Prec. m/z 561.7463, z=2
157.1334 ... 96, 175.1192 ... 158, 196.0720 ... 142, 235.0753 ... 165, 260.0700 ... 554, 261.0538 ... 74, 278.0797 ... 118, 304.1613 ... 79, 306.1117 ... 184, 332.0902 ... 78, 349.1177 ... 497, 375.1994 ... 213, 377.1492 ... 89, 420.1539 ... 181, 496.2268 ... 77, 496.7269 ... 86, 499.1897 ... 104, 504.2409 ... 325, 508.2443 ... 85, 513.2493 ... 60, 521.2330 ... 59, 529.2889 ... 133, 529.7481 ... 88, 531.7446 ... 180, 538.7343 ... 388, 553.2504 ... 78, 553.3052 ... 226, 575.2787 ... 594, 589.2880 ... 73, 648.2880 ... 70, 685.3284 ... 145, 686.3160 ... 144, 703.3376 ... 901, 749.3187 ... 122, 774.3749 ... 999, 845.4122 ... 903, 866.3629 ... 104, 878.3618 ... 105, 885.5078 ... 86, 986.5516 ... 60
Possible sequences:
* [Carbamyl]-SM[Oxidation]AAQAEAER | 90%
Molecular formula: C42H71N15O19S
Monoisotopic mass: 1121.4771 Da
Share of listed intensity explained: 68%
Bond coverage: 9 of 9
Neutral mass: 1121.478 Da
Fragment matches:
ion	m/z
y1	175.12
b2-H2O	260.07
b2	278.08
y2	304.16
b3	349.12
y3	375.20
b4	420.15
y9++	496.73
y4	504.24
p-CH4SO++	529.75
y5	575.28
y6-H2O	685.33
y6-NH3	686.32
y6	703.34
y7	774.37
y8	845.41

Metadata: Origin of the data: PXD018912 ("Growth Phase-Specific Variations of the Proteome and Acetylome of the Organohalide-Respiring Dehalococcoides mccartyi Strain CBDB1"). Source species: Dehalococcoides mccartyi CBDB1. The study examines how the proteome and the lysine acetylome of the organohalide-respiring bacterium Dehalococcoides mccartyi strain CBDB1 change across growth phases when it grows on 1,2,3-trichlorobenzene. Triplicate cultures were harvested in exponential and stationary phase. A second experiment also covered the inoculum and a control culture without electron acceptor, alongside transcript quantification of reductive dehalogenase genes. The digestion used trypsin.